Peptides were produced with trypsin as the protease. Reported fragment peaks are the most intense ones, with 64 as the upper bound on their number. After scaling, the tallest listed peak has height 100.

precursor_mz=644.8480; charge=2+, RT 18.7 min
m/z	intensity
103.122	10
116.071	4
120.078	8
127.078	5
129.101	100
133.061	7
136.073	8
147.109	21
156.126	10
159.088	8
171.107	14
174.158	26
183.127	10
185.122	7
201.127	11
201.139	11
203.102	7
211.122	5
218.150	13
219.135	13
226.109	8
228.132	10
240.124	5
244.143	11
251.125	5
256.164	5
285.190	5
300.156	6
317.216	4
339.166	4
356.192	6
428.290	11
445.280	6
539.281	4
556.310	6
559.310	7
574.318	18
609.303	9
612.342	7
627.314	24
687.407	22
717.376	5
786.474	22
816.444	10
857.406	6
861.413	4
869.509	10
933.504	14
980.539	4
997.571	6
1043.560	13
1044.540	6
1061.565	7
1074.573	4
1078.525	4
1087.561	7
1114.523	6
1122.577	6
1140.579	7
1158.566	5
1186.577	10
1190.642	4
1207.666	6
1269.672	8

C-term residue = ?
Lysine [K].

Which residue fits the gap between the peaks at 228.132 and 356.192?
Subtraction gives 128.060, which matches the residue mass of glutamine (Q) (128.059).

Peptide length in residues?
11 amino acid residues.

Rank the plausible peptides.
1) INQM(ox)VIEQVAK | near certain

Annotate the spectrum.
y1-H2O (129.101), y2-NH3 (201.127), y2 (218.150), b2 (228.132), y3 (317.216), b3-NH3 (339.166), b3 (356.192), y4 (445.280), y5-H2O (556.310), y5 (574.318), y6 (687.407), y7 (786.474), y8-CH4SO (869.509), y8 (933.504), y9-CH4SO (997.571), y9-H2O (1043.560), y9-NH3 (1044.540), y9 (1061.565), y10-NH3 (1158.566)

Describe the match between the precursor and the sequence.
The error is -3.3 ppm relative to the theoretical m/z of 644.8501.